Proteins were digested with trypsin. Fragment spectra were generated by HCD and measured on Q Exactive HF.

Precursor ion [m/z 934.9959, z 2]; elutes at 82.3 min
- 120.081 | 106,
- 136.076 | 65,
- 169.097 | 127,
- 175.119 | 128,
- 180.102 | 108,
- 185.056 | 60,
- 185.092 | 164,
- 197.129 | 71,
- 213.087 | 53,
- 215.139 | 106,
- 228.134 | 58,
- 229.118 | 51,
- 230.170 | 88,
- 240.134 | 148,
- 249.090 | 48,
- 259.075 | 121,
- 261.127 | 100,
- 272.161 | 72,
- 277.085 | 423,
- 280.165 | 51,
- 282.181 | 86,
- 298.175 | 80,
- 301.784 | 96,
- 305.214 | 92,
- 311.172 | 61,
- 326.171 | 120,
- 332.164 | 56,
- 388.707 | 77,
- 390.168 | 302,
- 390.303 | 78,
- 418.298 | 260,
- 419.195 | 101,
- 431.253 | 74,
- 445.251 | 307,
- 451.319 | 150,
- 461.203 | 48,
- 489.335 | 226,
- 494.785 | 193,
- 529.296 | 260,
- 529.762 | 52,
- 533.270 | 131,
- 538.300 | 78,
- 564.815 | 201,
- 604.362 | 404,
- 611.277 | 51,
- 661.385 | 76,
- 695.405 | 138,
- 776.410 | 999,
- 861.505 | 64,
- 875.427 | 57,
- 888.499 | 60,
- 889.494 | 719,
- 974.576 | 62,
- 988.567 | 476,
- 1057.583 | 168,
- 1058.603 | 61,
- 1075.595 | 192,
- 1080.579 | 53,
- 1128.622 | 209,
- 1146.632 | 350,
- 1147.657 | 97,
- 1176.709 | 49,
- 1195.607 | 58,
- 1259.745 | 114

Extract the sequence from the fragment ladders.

Precursor m/z = 934.9959, charge = 2+, neutral mass = 1867.977 Da.

b ladder, read from the N-terminal end, beginning with a proton (1.007):
b1 418.298: +417.291 = L/I with the terminal +304.21
b2 489.335: +71.037 = A
b3 604.362: +115.027 = maybe D
b4 661.385: +57.023 = G
b5 776.410: +115.025 = D
b6 889.494: +113.084 = L/I
b7 988.567: +99.073 = V
b8 1075.595: +87.028 = S
b9 1146.632: +71.037 = A
Subtract the last b ion from the whole peptide (MH+, less water): 704.34 = a stretch of undetermined residues

What the steps support is [+304.2071]-LA[gap 115.027]GDLVSA[gap 704.34]; they leave the rest open. L stands for leucine or isoleucine, which have the same mass.

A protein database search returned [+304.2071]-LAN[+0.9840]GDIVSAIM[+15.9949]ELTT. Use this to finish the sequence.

115.027 Da is N[+0.9840], whose residues add up to 115.027.
704.34 Da is IM[+15.9949]ELTT, whose residues add up to 704.341.
Its calculated mass is 1867.977 Da, and the precursor gives 1867.977.

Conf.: 0.99
Annotation: 197.129 internal LT-H2O | 215.139 internal LT | 229.118 internal DI | 249.090 internal M[+15.9949]E-CO | 259.075 internal M[+15.9949]E-H2O | 261.127 internal IM[+15.9949] | 272.161 internal SAI | 277.085 internal M[+15.9949]E | 305.214 cleaved tag | 332.164 internal AIM[+15.9949] | 390.168 internal IM[+15.9949]E | 390.303 a_1 | 418.298 b_1 | 419.195 internal SAIM[+15.9949] | 461.203 internal AIM[+15.9949]E | 489.335 b_2 | 604.362 b_3 | 661.385 b_4 | 776.410 b_5 | 889.494 b_6 | 988.567 b_7 | 1057.583 b_8-H2O | 1075.595 b_8 | 1128.622 b_9-H2O | 1146.632 b_9